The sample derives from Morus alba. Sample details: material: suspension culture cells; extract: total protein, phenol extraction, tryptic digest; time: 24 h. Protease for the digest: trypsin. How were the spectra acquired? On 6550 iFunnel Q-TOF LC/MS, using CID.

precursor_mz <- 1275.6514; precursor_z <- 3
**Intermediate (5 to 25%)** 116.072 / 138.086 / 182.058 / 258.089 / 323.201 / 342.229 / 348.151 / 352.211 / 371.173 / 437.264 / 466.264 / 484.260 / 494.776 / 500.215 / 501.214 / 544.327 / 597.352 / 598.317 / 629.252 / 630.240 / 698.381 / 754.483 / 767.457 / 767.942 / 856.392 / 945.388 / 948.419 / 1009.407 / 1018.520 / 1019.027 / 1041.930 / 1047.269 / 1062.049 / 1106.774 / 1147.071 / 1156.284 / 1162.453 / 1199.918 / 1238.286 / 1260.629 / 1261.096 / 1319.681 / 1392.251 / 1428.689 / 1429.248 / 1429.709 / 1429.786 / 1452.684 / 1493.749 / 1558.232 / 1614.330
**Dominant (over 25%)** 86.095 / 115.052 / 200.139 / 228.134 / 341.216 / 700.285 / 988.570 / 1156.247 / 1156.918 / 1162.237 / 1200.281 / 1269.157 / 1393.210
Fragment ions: 86.095 imm. L/I, 200.139 a2+, 228.134 b2+, 323.201 b3-H2O+, 341.216 b3+, 371.173 int(LPC[Carbamidomethyl]), 484.260 int(ILPC[Carbamidomethyl]), 500.215 int(PC[Carbamidomethyl]LE), 544.327 y11++, 988.570 y10+, 1018.520 y18++, 1019.027 y18++ isotope, 1062.049 y19++, 1162.237 y31+++, 1260.629 y23-NH3++, 1269.157 y23++, 1319.681 y24++, 1393.210 y25++, 1614.330 y29++
Potential peptides:
#1 NILPC[Carbamidomethyl]LEEAFTPFGISDWNSLFWVPHPGGAAILR, 90%
Formula: C180H262N44O47S
Share of listed intensity explained: 47%
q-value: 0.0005
Measured neutral mass: 3823.932 Da